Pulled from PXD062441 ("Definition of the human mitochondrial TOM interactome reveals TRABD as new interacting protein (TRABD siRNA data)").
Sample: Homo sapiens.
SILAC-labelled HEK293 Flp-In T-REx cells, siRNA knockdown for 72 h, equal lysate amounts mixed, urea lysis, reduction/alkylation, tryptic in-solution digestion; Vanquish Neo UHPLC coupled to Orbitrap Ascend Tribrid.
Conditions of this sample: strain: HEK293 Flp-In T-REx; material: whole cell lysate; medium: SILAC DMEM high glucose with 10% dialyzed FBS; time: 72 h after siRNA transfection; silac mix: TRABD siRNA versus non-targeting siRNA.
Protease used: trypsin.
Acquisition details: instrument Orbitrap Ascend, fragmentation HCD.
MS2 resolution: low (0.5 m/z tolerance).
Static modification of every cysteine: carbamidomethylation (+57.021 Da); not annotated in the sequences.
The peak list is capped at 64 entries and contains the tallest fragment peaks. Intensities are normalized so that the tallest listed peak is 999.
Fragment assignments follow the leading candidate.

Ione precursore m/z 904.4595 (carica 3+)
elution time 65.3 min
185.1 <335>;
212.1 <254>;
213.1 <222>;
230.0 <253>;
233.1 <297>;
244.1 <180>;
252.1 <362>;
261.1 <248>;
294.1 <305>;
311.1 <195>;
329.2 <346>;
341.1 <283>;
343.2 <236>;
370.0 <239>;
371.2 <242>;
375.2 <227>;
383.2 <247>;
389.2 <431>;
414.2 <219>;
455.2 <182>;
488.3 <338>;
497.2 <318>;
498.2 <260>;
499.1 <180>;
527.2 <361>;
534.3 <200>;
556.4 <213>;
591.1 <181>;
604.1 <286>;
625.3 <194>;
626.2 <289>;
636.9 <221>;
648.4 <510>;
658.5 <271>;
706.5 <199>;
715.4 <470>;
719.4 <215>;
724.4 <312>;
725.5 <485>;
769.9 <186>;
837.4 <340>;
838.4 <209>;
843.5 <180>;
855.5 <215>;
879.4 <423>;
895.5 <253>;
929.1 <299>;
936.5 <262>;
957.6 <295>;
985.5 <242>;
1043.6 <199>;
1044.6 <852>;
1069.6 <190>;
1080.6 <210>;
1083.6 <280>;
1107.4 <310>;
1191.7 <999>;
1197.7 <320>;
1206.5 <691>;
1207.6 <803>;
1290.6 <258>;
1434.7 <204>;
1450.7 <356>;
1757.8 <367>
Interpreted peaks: y2 +PK[Label:13C(6)15N(2)] = 252.1; y3 +H = 389.2; y4 +V = 488.3; y6 +GL = 658.5; y7 +G = 715.4; y8 +Q = 843.5; y9 +N = 957.6; y10 +S = 1044.6; y11 +F = 1191.7; y12 +V = 1290.6; y13 +C = 1450.7; y16 +GSY = 1757.8; y16++ = 879.4; y17++ +V = 929.1; y18++ +L = 985.5; b2 +QT = 230.0; b3 +V = 329.2; b8 = 855.5; y3-H2O = 371.2; y12-H2O++ = 636.9; b2-H2O = 212.1; b3-H2O = 311.1; b4-NH3 = 383.2; b6-H2O = 625.3; b6-NH3 = 626.2; b7-H2O = 724.4; b8-H2O = 837.4; b9-H2O = 936.5; b11-H2O = 1080.6
Putative IDs: {"QTVADQVLVGSYCVFSNQGGLVHPK[Label:13C(6)15N(2)]": "99%"}
Chemical formula: C113[13C]6H187N31[15N]2O37S
Bonds covered: 16 of 24
From protein: Eukaryotic translation initiation factor 6 (EIF6, P56537)
Organism: Homo sapiens
Observed mass: 2710.357 Da
Residues whose order the peaks leave open: Q1-T2, A4-V7, G10-Y12, G20-L21, P24-K25